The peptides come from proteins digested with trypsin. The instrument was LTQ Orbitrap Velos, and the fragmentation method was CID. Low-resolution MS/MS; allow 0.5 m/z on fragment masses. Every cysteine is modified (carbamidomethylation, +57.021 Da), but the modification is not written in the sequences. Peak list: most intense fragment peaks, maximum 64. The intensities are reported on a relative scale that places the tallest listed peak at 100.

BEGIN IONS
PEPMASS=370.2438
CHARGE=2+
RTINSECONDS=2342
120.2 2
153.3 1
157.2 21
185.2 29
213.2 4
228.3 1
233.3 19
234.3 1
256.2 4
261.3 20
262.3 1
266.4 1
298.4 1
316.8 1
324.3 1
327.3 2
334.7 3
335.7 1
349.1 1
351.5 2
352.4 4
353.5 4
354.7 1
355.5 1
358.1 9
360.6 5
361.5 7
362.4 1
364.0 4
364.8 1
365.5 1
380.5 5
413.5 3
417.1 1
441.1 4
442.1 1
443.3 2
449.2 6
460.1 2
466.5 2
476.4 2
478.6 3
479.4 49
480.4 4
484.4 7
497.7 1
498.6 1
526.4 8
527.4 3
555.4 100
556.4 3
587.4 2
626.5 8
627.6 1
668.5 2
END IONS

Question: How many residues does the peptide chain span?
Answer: Length: 7 residues.

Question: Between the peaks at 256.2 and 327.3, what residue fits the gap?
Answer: The interval measures 71.1 and matches alanine (A), residue mass 71.0.

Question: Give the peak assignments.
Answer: y3 +FLK(+6.02) (413.5) | y4 +A (484.4) | y5 +A (555.4) | y6++ +L (334.7) | b2 +AL (185.2) | b3 +A (256.2) | b4 +A (327.3) | a2 (157.2) | p-H2O++ (361.5) | y5 isotope (556.4)

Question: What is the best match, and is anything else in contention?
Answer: ALAAFLK(+6.02) (0.99)